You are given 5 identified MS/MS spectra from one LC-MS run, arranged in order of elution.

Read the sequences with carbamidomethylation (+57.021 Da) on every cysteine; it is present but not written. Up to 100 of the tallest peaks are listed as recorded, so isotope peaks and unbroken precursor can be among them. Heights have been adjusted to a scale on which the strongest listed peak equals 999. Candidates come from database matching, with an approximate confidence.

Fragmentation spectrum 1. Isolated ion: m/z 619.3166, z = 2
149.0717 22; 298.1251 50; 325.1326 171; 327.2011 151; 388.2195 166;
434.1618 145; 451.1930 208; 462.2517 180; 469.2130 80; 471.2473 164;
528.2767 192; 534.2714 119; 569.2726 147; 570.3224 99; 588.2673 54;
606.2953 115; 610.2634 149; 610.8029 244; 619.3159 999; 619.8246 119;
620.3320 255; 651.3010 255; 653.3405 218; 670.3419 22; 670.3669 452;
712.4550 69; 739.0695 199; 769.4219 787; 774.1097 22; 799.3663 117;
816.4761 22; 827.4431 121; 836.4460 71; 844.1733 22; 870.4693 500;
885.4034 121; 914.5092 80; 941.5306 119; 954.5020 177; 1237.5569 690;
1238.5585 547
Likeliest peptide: [Gln->pyro-Glu]-QANATVTVAHSR
Match confidence: fairly high
Modifications: cyclisation to pyroglutamate on the N-terminus
Calculated mass: 1236.6211 Da
Share of listed intensity explained: 50%
Neutral mass: 1236.619 Da
Residues the ladder does not order: Q1-A2, T7-R12
Assignments: 670.3669 y6 | 769.4219 y7 | 870.4693 y8 | 941.5306 y9 | 528.2767 y10++ | 469.2130 b5 | 653.3405 y6-NH3 | 462.2517 y9-H2O++ | 451.1930 b5-H2O | 651.3010 b7-H2O | 610.8029 p-NH3++ | 619.3159 p++

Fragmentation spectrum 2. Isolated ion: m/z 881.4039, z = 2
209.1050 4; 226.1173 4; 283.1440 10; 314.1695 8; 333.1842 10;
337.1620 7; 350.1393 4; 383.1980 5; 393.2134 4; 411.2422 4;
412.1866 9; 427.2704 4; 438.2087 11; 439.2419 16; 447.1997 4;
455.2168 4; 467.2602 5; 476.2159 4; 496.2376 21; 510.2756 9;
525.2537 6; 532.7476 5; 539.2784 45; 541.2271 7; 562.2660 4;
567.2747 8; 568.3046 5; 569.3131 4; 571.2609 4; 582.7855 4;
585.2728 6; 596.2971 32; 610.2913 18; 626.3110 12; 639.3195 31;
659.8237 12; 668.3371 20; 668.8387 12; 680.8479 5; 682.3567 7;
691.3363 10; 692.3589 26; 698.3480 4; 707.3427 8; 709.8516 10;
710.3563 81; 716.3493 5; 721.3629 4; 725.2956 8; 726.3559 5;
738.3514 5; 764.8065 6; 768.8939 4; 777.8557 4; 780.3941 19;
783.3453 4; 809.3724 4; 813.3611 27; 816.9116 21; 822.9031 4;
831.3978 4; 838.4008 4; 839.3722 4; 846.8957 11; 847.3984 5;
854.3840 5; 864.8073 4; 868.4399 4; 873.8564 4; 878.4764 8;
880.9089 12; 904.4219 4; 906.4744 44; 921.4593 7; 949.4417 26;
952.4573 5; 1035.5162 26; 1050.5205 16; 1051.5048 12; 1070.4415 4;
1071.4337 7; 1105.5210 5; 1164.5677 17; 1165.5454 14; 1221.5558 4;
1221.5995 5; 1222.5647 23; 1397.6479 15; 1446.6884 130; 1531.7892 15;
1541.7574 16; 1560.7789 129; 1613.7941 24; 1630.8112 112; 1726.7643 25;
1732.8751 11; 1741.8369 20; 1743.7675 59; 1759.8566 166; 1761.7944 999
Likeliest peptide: AHGATFNNPCPVYDAK
Match confidence: fairly high
Modifications: only the fixed ones
Calculated mass: 1760.7941 Da
Share of listed intensity explained: 43%
Neutral mass: 1760.793 Da
Residues the ladder does not order: A1-H2, G3-A4, P9-C10, P11-V12, Y13-K16
Assignments: 496.2376 y4 | 692.3589 y6 | 949.4417 y8 | 209.1050 b2 | 337.1620 b4 | 438.2087 b5 | 585.2728 b6 | 813.3611 b8 | 1070.4415 b10 | 447.1997 b9-NH3++ | 1761.7944 p

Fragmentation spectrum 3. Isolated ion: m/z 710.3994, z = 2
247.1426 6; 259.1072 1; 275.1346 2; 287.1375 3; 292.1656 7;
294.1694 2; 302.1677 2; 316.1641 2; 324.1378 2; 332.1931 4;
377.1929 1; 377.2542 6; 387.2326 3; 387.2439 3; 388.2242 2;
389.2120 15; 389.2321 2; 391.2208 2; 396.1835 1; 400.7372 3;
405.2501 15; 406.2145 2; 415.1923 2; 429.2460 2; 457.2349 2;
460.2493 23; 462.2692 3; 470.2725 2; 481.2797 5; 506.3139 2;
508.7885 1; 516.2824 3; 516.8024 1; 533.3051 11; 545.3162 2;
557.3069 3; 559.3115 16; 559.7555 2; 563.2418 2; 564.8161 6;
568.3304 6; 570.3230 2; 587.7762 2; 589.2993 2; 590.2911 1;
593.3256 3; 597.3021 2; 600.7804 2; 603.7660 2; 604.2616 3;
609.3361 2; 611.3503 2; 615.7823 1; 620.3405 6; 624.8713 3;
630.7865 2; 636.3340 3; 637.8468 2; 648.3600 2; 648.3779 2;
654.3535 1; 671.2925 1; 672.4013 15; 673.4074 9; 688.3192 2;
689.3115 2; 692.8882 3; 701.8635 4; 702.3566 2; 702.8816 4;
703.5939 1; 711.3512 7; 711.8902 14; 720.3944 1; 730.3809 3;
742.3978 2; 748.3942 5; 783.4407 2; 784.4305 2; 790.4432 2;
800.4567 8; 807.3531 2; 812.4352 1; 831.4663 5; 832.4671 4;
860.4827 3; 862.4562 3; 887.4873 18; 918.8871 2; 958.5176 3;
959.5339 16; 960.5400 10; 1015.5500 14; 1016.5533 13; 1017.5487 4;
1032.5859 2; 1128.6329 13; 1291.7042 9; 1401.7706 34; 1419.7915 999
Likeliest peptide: KYLGASQLVAGGGAK
Match confidence: fairly high
Modifications: none
Calculated mass: 1418.7882 Da
Share of listed intensity explained: 84%
Neutral mass: 1418.784 Da
Residues the ladder does not order: G12-K15
Assignments: 332.1931 y4 | 389.2120 y5 | 460.2493 y6 | 559.3115 y7 | 672.4013 y8 | 800.4567 y9 | 400.7372 y9++ | 887.4873 y10 | 1015.5500 y12 | 1128.6329 y13 | 564.8161 y13++ | 1291.7042 y14 | 292.1656 b2 | 405.2501 b3 | 462.2692 b4 | 533.3051 b5 | 620.3405 b6 | 748.3942 b7 | 275.1346 b2-NH3 | 388.2242 b3-NH3 | 516.2824 b5-NH3 | 730.3809 b7-H2O | 377.2542 a3 | 1419.7915 p | 673.4074 y8 13C | 1016.5533 y12 13C | 1017.5487 y12 13C2

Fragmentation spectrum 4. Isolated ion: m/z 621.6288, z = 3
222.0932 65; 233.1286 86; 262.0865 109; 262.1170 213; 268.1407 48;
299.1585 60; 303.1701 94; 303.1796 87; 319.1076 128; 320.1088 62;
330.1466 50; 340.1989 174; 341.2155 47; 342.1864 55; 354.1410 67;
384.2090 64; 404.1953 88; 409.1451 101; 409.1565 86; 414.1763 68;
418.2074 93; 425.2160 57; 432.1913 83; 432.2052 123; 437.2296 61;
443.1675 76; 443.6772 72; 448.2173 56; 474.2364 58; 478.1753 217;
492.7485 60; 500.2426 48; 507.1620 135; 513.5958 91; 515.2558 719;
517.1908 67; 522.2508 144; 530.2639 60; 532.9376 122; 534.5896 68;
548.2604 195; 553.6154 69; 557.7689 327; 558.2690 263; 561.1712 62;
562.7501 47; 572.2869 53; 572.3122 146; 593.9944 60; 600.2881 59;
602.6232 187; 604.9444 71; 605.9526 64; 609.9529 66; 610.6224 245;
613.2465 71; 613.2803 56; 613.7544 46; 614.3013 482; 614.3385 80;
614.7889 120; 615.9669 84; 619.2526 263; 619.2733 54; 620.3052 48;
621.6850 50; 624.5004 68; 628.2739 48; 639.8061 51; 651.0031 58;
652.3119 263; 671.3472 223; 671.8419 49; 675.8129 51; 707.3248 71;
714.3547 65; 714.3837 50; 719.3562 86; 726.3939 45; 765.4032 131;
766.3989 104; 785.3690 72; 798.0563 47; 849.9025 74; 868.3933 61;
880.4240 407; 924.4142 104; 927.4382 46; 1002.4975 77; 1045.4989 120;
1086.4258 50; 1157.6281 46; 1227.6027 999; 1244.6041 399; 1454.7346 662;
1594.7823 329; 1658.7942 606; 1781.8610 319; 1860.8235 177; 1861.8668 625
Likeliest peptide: GFGM[Oxidation]NILAYDLHPDQR
Match confidence: high
Modifications: oxidation on M4
Calculated mass: 1861.8781 Da
Share of listed intensity explained: 48%
Neutral mass: 1861.865 Da
Residues the ladder does not order: N5-I6, Q15-R16
Assignments: 303.1796 y2 | 418.2074 y3 | 515.2558 y4 | 652.3119 y5 | 765.4032 y6 | 880.4240 y7 | 522.2508 y8++ | 557.7689 y9++ | 1227.6027 y10 | 614.3013 y10++ | 1454.7346 y12 | 1658.7942 y14 | 602.6232 y15+++ | 262.1170 b3 | 409.1565 b4 | 432.2052 y7-NH3++ | 719.3562 y12-NH3++ | 619.2526 b6-NH3 | 714.3547 b13-H2O++ | 615.9669 p-NH3+++ | 262.0865 int. M[Oxidation]N | 319.1076 int. GM[Oxidation]N | 341.2155 int. NIL | 432.1913 int. GM[Oxidation]NI | 320.1088 int. GM[Oxidation]N 13C | 558.2690 y9++ 13C

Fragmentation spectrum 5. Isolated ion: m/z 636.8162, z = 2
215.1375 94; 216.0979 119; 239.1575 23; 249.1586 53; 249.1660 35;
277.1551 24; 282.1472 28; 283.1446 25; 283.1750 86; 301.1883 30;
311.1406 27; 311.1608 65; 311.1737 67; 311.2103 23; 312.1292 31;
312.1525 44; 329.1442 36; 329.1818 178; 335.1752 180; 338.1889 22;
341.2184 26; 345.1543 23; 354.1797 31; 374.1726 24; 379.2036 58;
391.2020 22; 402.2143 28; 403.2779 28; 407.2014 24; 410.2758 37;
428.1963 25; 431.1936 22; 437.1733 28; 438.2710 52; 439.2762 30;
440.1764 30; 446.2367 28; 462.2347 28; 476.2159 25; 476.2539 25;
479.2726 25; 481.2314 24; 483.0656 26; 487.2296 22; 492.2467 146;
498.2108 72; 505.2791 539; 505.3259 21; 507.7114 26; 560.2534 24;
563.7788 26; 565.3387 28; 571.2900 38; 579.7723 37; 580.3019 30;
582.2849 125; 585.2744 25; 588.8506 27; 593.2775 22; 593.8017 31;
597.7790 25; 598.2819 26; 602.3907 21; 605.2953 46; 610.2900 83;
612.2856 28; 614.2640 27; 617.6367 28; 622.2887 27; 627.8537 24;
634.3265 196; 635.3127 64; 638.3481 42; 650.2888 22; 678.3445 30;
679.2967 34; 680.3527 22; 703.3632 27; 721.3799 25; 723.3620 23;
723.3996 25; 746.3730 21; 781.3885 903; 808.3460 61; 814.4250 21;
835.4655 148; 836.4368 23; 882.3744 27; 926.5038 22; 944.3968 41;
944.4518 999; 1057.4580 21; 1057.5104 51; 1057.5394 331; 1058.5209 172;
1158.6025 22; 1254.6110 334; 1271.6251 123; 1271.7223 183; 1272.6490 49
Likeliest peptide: NTLYFEGIMGK
Match confidence: high
Modifications: none
Calculated mass: 1271.6220 Da
Share of listed intensity explained: 55%
Neutral mass: 1271.618 Da
Residues the ladder does not order: G7-I8, M9-K11
Assignments: 335.1752 y3 | 505.2791 y5 | 634.3265 y6 | 781.3885 y7 | 391.2020 y7++ | 944.4518 y8 | 1057.5394 y9 | 1158.6025 y10 | 216.0979 b2 | 329.1818 b3 | 492.2467 b4 | 571.2900 y10-NH3++ | 311.1737 b3-H2O | 312.1525 b3-NH3 | 622.2887 b5-NH3 | 808.3460 b7-NH3 | 301.1883 a3 | 215.1375 int. TL | 249.1586 int. LY-CO | 277.1551 int. LY | 283.1446 int. YF-CO | 311.1406 int. YF | 431.1936 int. EGIM

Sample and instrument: The sample material stems from Akkermansia muciniphila ATCC BAA-835. The study asks how glycans shape growth and protein expression of Akkermansia muciniphila, Bifidobacterium breve and Bifidobacterium longum in monoculture and pairwise co-culture. Cultures were grown anaerobically for 24 h in BHI base medium alone or with glucose + N-acetylglucosamine, mucin or arabinoxylan, with three biological replicates each, and analysed by label-free proteomics. The sample was digested using trypsin. Analysis was carried out on timsTOF Pro.